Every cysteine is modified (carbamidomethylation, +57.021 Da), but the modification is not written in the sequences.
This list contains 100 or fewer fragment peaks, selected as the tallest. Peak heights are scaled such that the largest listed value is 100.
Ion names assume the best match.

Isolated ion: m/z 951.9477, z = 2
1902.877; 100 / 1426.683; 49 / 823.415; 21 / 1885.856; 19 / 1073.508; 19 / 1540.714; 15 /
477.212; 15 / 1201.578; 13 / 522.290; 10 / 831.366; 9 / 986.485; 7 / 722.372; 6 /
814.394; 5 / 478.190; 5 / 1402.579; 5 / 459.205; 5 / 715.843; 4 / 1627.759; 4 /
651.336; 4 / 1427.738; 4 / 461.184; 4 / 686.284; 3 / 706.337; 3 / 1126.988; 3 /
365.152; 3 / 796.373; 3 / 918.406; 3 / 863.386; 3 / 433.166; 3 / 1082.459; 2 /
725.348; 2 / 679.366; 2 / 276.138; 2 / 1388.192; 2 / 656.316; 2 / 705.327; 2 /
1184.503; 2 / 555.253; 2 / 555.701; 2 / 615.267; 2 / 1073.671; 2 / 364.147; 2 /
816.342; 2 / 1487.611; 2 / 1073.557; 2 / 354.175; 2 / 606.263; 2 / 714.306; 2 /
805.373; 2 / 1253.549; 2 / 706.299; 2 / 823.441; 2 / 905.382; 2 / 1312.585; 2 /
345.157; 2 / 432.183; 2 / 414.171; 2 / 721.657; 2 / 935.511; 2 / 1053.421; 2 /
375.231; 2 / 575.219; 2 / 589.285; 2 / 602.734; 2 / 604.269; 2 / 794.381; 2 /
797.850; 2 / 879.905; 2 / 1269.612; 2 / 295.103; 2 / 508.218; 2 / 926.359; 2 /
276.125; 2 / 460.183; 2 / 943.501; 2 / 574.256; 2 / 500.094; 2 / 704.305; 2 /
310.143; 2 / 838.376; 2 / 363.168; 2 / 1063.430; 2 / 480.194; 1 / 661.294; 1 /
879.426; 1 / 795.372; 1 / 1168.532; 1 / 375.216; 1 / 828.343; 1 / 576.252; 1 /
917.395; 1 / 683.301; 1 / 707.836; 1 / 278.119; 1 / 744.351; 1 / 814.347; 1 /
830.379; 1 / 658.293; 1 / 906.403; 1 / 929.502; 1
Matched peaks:
375.231 y3
522.290 y4
651.336 y5
722.372 y6
823.415 y7
986.485 y8
1073.508 y9
1201.578 y10
1426.683 y12
1540.714 y13
1627.759 y14
814.394 y14^2
276.138 b2
363.168 b3
477.212 b4
574.256 b5
830.379 b7
917.395 b8
1312.585 y11-17
656.316 y11-18^2
705.327 y12-17^2
805.373 y14-18^2
345.157 b3-18
459.205 b4-18
460.183 b4-17
1063.430 b9-17
1902.877 parent
354.175 internal PQQ
604.269 internal PQQSY
Possible sequences:
  FQSNPQQSYTAEFEVK | 99%
Molecular formula: C85H123N21O29
Monoisotopic mass: 1901.8796 Da
Precursor mass error: +0.7 ppm
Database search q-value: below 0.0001
Precursor neutral mass: 1901.881 Da

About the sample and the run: Proteins were cut into peptides with trypsin. MS instrument: timsTOF Pro.